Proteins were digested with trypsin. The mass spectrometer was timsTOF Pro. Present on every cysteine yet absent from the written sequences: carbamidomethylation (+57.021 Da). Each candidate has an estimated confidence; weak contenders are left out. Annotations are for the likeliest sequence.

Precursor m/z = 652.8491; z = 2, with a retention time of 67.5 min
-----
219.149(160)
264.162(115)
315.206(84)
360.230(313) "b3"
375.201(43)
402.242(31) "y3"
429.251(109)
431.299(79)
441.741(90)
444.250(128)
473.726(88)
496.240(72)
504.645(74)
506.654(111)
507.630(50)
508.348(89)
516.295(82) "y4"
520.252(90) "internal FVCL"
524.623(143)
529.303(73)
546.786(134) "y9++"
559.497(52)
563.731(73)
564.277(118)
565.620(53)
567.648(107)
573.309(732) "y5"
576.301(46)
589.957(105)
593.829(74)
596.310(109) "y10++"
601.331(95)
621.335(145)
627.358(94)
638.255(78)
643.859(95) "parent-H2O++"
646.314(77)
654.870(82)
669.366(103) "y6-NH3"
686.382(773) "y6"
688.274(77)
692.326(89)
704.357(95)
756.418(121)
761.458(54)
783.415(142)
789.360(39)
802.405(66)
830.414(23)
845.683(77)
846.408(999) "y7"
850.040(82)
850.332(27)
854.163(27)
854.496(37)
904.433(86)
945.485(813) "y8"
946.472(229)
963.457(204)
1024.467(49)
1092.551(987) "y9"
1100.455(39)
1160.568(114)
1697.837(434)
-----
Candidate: LVFVCLGNINR [0.90]
Calculated mass: 1303.7071 Da; Mass error: -17.9 ppm; Matched intensity: 52%; Bond coverage: 8 of 10; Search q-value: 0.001; Precursor neutral mass: 1303.684 Da